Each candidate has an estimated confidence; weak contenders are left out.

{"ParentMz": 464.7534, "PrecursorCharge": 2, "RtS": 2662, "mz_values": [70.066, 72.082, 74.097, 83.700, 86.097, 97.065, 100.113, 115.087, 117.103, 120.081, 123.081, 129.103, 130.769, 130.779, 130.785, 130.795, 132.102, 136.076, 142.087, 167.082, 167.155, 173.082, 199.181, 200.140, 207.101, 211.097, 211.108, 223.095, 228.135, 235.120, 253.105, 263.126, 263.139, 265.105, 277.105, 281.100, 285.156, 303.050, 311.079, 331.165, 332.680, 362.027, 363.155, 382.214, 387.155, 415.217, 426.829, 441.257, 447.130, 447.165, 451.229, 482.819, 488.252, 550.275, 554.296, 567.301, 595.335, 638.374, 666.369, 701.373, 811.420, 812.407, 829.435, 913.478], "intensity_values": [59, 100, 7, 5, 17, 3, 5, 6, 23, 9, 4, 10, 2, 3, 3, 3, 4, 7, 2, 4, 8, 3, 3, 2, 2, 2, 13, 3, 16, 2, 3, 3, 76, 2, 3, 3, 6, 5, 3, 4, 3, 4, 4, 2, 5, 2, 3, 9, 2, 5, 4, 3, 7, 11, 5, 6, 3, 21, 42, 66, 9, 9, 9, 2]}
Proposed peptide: VQGRPGAPF
ID confidence: 0.99
Modifications: none; Elemental formula: C42H65N13O11; Calculated monoisotopic mass: 927.4926 Da; Share of listed intensity explained: 67%; Measured neutral mass: 927.492 Da; Residues the ladder does not order: P5-G6
Fragment matches: 263.139 y_2, 488.252 y_5, 701.373 y_7, 829.435 y_8, 415.217 y_8(2+), 228.135 b_2, 285.156 b_3, 441.257 b_4, 595.335 b_6, 666.369 b_7, 382.214 b_8(2+), 812.407 y_8-17, 211.108 b_2-17, 200.140 a_2, 638.374 a_7, 70.066 Imm-P, 72.082 Imm-V, 120.081 Imm-F

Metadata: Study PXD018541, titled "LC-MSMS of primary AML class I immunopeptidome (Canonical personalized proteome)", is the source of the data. The sample originates from Homo sapiens. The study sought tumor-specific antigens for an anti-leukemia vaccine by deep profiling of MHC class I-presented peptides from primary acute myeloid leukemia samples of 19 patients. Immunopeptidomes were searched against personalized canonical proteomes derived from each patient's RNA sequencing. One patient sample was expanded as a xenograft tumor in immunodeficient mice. About 98 million thawed leukemic blasts were snap-frozen. MHC class I peptides were immunopurified and analysed by label-free LC-MS/MS on a Q Exactive HF, mostly in two technical replicates per sample. Experimental condition: material: leukemic blasts; clinical group: acute myeloid leukemia; extract: MHC class I peptides. Protease treatment was omitted before the peptides were measured. Which instrument? Q Exactive HF.